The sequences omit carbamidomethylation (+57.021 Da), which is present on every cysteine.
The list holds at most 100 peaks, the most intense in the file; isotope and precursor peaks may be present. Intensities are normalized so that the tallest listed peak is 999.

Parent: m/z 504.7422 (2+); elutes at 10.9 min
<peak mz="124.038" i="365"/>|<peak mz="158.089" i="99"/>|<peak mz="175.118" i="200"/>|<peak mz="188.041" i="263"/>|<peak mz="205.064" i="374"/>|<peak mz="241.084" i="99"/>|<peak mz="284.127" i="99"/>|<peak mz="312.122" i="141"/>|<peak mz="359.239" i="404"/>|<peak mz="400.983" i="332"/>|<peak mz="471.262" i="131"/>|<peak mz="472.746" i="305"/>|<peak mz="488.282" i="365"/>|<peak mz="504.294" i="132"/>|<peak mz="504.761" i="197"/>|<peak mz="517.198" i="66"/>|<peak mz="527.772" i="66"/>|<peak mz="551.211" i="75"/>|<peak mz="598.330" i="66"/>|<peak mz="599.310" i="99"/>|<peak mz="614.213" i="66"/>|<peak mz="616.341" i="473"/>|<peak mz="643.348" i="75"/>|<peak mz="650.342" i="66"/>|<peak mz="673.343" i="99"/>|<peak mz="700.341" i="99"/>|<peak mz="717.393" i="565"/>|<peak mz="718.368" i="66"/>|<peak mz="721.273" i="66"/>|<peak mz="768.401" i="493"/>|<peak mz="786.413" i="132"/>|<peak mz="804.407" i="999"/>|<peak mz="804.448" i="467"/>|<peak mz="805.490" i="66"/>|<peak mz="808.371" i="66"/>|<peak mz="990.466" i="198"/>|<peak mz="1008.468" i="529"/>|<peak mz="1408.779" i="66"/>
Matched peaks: y1 (175.12), y3 (359.24), y4 (488.28), y5 (616.34), y6 (717.39), y7 (804.41), b2 (205.06), b7 (721.27), y1-NH3 (158.09), y4-NH3 (471.26), y5-H2O (598.33), y5-NH3 (599.31), y7-H2O (786.41), parent (1008.47)
Peptide: GM[+15.9949]STQEAIR
Certainty: very strong
Mods: oxidation on M2 | Calculated mass: 1007.4706 Da | Explained intensity: 53% | Neutral mass: 1007.470 Da | Residues the ladder does not order: G1-M2

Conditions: Sauton medium cultures; culture filtrate and cell lysate separated by SDS-PAGE; 40 and 60 kDa bands excised, reduced, alkylated, in-gel trypsin digestion; nanoLC on TripleTOF 5600+ in data-dependent mode. The sample: organism: Mycobacterium bovis BCG; medium: Sauton medium; extract: SDS-PAGE gel band, in-gel trypsin digest. Digestion enzyme: trypsin. Run on TripleTOF 5600.